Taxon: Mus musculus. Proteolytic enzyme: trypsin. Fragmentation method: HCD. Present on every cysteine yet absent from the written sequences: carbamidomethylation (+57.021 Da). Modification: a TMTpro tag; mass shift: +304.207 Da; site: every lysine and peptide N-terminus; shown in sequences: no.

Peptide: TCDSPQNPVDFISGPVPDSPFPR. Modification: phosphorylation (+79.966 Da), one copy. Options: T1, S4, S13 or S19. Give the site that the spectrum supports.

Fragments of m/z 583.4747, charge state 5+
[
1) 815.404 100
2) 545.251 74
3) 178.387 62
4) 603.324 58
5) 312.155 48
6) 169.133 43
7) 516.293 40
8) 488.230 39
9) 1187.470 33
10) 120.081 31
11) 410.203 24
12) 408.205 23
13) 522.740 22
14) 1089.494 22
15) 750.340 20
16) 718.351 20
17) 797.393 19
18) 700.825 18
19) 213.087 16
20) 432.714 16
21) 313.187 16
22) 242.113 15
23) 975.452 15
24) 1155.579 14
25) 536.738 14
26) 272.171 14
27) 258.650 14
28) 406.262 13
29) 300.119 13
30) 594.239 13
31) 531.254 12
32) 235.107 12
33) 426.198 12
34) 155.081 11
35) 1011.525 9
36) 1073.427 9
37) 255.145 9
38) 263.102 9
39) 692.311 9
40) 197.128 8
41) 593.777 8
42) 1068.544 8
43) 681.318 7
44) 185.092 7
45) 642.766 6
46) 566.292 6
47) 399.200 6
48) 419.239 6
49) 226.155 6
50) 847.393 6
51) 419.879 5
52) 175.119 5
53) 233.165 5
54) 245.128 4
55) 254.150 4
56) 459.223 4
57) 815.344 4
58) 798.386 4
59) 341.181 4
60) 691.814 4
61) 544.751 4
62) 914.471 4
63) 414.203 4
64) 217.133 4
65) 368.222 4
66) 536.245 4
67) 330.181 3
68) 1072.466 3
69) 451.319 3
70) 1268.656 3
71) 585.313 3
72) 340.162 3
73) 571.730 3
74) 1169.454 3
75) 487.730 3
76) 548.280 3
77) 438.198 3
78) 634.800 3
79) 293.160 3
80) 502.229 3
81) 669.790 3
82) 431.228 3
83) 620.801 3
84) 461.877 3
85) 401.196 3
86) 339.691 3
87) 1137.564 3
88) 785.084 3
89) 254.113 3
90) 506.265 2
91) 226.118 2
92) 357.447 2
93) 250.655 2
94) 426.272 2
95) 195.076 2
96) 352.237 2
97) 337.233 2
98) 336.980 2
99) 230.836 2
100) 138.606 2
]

The modification must be on S4, not on T1, to fit b1 at 406.262, b2 at 566.292 and b3 at 681.318. Ion(s) b6 at 1073.427, y11 at 1155.579 and b7 at 1187.470: match for S4, no match for S13. The assignment to S4 agrees with y5 at 603.324, y7 at 815.404 and b7 at 1187.470, while the assignment to S19 does not. The modification is located at S4, i.e. TCDS[+79.9663]PQNPVDFISGPVPDSPFPR.

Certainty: near certain, 99%
Explained peaks: 120.081 is imm. F | 155.081 is GP internal | 169.133 is PV-CO internal | 175.119 is y1 | 185.092 is SP internal | 197.128 is PV internal | 213.087 is PD internal | 217.133 is PF-CO internal | 226.118 is PQ internal | 235.107 is DF-CO internal | 242.113 is SGP internal | 245.128 is PF internal | 254.150 is GPV internal | 255.145 is y2-NH3 | 258.650 is y4^2+ | 263.102 is DF internal | 272.171 is y2 | 293.160 is y5-H2O^2+ | 300.119 is PDS internal | 312.155 is PVD internal | 340.162 is PQN internal | 341.181 is SGPV internal | 399.200 is y7-H2O^2+ | 406.262 is b1 | 408.205 is y7^2+ | 419.239 is y3 | 426.198 is NPVD internal | 459.223 is PVDF internal | 506.265 is y9^2+ | 516.293 is y4 | 548.280 is b2-H2O | 566.292 is b2 | 585.313 is y5-H2O | 603.324 is y5 | 681.318 is b3 | 718.351 is y6 | 750.340 is b4-H3PO4 | 797.393 is y7-H2O | 798.386 is y7-H2O M+1 | 815.404 is y7 | 847.393 is b5-H3PO4 | 914.471 is y8 | 975.452 is b6-H3PO4 | 1011.525 is y9 | 1068.544 is y10 | 1073.427 is b6 | 1089.494 is b7-H3PO4 | 1137.564 is y11-H2O | 1155.579 is y11 | 1169.454 is b7-H2O | 1187.470 is b7 | 1268.656 is y12